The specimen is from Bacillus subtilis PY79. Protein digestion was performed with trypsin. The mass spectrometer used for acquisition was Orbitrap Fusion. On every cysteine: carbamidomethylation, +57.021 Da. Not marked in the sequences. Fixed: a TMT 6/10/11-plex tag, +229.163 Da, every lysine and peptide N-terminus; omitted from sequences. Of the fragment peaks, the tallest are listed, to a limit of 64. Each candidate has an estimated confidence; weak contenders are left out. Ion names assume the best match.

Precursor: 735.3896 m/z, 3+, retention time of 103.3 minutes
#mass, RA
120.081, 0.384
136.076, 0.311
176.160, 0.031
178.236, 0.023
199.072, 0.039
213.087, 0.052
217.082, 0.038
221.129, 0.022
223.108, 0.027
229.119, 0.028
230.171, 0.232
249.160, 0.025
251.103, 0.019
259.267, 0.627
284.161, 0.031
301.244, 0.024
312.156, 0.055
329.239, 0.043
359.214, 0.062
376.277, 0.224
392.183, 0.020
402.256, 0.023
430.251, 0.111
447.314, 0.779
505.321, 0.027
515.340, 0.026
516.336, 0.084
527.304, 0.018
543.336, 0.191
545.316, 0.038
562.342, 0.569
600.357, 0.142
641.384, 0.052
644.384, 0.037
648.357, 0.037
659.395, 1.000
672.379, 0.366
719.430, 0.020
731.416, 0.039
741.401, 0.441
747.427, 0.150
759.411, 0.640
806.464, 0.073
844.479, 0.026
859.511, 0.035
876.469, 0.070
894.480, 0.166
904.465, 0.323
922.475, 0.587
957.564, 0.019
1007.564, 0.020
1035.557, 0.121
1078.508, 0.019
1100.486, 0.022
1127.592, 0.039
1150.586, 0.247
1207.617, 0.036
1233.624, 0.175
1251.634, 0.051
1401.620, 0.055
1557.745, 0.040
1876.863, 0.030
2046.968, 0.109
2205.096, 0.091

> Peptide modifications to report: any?
Yes - deamidation on N13.

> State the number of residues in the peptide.
The peptide has 15 residues.

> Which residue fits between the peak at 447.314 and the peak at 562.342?
The residue matching the gap of 115.028 is asparagine (N) with deamidation, residue mass 115.027.

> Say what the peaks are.
376.277 = y1, 447.314 = y2, 562.342 = y3, 659.395 = y4, 806.464 = y5, 359.214 = b1, 430.251 = b2, 543.336 = b3, 672.379 = b4, 759.411 = b5, 922.475 = b6, 1035.557 = b7, 1150.586 = b8, 1251.634 = b9, 545.316 = y3-17, 641.384 = y4-18, 741.401 = b5-18, 904.465 = b6-18, 1233.624 = b9-18, 402.256 = a2, 515.340 = a3, 644.384 = a4, 731.416 = a5, 894.480 = a6, 1007.564 = a7, 199.072 = ES-18 internal, 213.087 = PN[+0.9840] internal, 217.082 = ES internal, 223.108 = SY-28 internal, 229.119 = ID internal, 251.103 = SY internal, 392.183 = YID internal, 120.081 = imm F, 136.076 = imm Y, 230.171 = whole tag

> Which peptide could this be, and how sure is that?
1. EALESYIDTFFPN[+0.9840]AK: very high

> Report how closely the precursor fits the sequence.
+0.7 ppm, based on a calculated m/z of 735.3891.